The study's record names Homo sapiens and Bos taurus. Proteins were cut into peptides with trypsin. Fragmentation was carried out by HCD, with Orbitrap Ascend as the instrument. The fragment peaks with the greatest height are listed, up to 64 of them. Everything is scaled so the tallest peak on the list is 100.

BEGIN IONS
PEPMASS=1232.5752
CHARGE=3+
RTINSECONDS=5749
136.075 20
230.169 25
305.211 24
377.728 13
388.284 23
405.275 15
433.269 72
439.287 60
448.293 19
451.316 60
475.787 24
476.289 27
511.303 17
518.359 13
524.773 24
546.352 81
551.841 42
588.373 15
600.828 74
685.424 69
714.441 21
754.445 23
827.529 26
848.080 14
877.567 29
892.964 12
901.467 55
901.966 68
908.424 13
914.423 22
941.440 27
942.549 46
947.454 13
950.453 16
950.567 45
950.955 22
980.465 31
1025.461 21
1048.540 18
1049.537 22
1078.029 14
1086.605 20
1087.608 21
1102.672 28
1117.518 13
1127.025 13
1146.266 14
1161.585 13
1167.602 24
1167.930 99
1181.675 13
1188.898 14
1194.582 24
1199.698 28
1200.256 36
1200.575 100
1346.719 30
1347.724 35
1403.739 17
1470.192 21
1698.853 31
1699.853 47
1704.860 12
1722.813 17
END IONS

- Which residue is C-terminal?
  Lysine (K)

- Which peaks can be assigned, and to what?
  305.211 tag ion, 377.728 y4-H3PO4++, 405.275 a1+, 433.269 b1+, 451.316 y1+, 475.787 y6-H3PO4++, 476.289 y6-H3PO4++ isotope, 511.303 y7-H3PO4++, 518.359 a2+, 524.773 y6++, 546.352 b2+, 588.373 y2+, 685.424 y3+, 714.441 b4+, 754.445 y4-H3PO4+, 827.529 b5+, 901.467 y14-H3PO4++, 901.966 y14-H3PO4++ isotope, 941.440 y14-H2O++, 942.549 b6+, 950.453 y14++, 950.567 y6-H3PO4+, 950.955 y14++ isotope, 1048.540 y6+, 1049.537 y6+ isotope, 1086.605 b8+, 1087.608 b8+ isotope, 1181.675 b9-H2O+, 1346.719 b10+, 1347.724 b10+ isotope, 1403.739 b11+, 1698.853 b14-H3PO4+, 1699.853 b14-H3PO4+ isotope, 1704.860 y13-H3PO4+

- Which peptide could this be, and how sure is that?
  [TMTpro]-QLPALDGSLM[Oxidation]GPES[Phospho]PPAQEEEAPVS[Phospho]PHK[TMTpro] (almost certain)

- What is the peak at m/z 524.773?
  Identity of m/z 524.773: y6++ - the last 6 residues (PVSPHK), charge 2+.

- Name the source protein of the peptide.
  Protein KRI1 homolog (KRI1, Q8N9T8, Homo sapiens), residues 615 to 642.

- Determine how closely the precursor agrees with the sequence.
  Calculated m/z: 1232.5902; error: -12.2 ppm.

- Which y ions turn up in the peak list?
  y1, y2, y3, y6 and y14.